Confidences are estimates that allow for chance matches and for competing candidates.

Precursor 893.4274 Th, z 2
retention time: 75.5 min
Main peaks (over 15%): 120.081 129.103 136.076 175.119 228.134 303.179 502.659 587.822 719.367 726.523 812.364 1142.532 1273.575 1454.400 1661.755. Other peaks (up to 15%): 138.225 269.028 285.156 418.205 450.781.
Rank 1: EGLNVMEFFISTN(deam)GAR
Assignment confidence: 0.85
Could also be: none found
Monoisotopic mass: 1784.8403 Da; Error: -0.0 ppm; From protein: DNA-directed RNA polymerase subunit beta' (rpoC, S5ZS96); Residues: 734-749; Observed mass: 1784.840 Da; Residues whose order the peaks leave open: E1-V5, E7-F9, I10-T12, G14-A15
Labelled peaks:
immonium F 120.081
y1 175.119
internal LN 228.134
internal GLN 285.156
y3 303.179
y4 418.205
y7 719.367
y10 1142.532
y11 1273.575

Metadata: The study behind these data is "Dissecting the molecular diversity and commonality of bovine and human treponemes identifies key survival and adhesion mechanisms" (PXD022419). Recorded for this sample: organism: Treponema pedis; material: cell pellet. The protease used was trypsin. Which instrument? Q Exactive.